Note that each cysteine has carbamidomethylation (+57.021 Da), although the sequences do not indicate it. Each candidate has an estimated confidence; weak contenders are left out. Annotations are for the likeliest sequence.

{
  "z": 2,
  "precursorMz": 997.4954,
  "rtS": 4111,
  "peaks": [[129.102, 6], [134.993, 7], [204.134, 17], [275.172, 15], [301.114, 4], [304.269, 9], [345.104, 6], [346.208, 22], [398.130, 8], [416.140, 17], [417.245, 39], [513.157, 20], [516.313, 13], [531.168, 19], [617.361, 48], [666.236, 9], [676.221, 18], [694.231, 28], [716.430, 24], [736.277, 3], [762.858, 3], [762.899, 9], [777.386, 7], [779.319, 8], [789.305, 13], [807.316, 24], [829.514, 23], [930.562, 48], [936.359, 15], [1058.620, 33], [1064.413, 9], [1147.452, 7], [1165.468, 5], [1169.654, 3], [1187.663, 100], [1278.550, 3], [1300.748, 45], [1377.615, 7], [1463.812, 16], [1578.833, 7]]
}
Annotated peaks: 204.134: y2 +GK; 275.172: y3 +A; 346.208: y4 +A; 417.245: y5 +A; 516.313: y6 +V; 617.361: y7 +T; 716.430: y8 +V; 829.514: y9 +L; 930.562: y10 +T; 1058.620: y11 +Q; 1187.663: y12 +E; 1300.748: y13 +I; 1463.812: y14 +Y; 1578.833: y15 +D; 301.114: b4; 416.140: b5 +D; 531.168: b6 +D; 694.231: b7 +Y; 807.316: b8 +I; 936.359: b9 +E; 1064.413: b10 +Q; 1165.468: b11 +T; 1278.550: b12 +L; 1377.615: b13 +V; 129.102: y1-H2O; 1169.654: y12-H2O; 398.130: b5-H2O; 513.157: b6-H2O; 676.221: b7-H2O; 789.305: b8-H2O; 1147.452: b11-H2O; 666.236: a7; 779.319: a8; 345.104: int(GGDD)
Possible sequences:
1. AGGDDDYIEQTLVTVAAAGK, high
Chemical formula: C85H136N22O33
Monoisotopic mass: 1992.9640 Da
Mass error: +6.1 ppm
Intensity explained: 95%
Protein: Transcriptional repressor protein YY1 (YY1, P25490)
Location: 139-158
Taxon: Homo sapiens
Neutral mass: 1992.976 Da
Order not shown by the fragments: A1-D4, G19-K20

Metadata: The sample is from Homo sapiens. Experimental condition: strain: U2OS; material: cells; extract: SUMO-modified peptides enriched; method: Q Exactive HF, fractionated; fraction: fraction 2. Spectra were acquired by HCD fragmentation.